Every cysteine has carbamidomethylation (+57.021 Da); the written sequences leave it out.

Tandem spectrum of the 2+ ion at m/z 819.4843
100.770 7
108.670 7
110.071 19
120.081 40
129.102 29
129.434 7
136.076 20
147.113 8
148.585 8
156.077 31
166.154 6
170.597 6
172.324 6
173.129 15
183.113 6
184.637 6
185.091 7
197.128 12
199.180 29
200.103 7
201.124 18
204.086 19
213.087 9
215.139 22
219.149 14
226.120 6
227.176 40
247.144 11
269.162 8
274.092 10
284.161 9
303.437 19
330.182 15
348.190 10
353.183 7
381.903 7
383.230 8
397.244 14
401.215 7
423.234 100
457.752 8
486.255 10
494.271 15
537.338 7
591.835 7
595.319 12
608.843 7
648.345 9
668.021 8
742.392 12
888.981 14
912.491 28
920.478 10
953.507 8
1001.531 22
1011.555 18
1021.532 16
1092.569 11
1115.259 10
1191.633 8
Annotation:
y(1): 156.077
y(2): 269.162
y(4): 423.234
y(5): 494.271
y(6): 595.319
y(7): 742.392
y(9): 912.491
y(10): 1011.555
b(2): 227.176
a(2): 199.180
internal-LS-CO: 173.129
internal-LS-H2O: 183.113
internal-LS: 201.124
internal-APG: 226.120
imm. H: 110.071
imm. F: 120.081
Match: LLLSTVVGLFTAPGLH [0.99]
Molecular formula: C78H128N18O20
Monoisotopic mass: 1636.9552 Da
Precursor error: -0.7 ppm
Bonds covered: 9 of 15

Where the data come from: Protein digestion was performed with trypsin. Which instrument? Q Exactive HF-X.